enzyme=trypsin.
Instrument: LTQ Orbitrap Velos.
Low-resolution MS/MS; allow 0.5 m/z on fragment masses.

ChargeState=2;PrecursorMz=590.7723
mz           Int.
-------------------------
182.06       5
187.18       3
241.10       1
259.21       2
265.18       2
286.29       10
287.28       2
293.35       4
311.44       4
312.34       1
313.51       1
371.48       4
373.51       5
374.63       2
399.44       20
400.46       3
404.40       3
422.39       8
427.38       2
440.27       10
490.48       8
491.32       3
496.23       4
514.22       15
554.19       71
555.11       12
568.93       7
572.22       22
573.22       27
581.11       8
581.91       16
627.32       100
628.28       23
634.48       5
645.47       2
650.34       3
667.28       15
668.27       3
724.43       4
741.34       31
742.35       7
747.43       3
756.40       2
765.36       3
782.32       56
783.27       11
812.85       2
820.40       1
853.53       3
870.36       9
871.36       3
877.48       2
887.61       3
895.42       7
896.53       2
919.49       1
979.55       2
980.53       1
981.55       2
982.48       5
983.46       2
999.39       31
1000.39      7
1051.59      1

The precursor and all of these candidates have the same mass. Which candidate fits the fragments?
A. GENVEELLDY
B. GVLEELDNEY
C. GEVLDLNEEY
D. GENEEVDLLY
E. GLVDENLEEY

GEVLDLNEEY, labeled C. The b and y ions that match come to 4 for A, 7 for B, 15 for C, 3 for D and 9 for E.

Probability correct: 0.99
Explained peaks: {"y1": 182.06, "y3": 440.27, "y4": 554.19, "y5": 667.28, "y6": 782.32, "y7": 895.42, "b2": 187.18, "b3": 286.29, "b5": 514.22, "b6": 627.32, "b7": 741.34, "b8": 870.36, "b9": 999.39, "y5-NH3": 650.34, "y6-NH3": 765.36, "b5-H2O": 496.23, "b7-NH3": 724.43, "b8-NH3": 853.53, "b9-H2O": 981.55, "b9-NH3": 982.48, "parent-H2O^2": 581.91, "y4 iso1": 555.11, "b6 iso1": 628.28, "y5 iso1": 668.27, "b7 iso1": 742.35, "y6 iso1": 783.27, "b8 iso1": 871.36, "y7 iso1": 896.53, "b9-NH3 iso1": 983.46, "b9 iso1": 1000.39}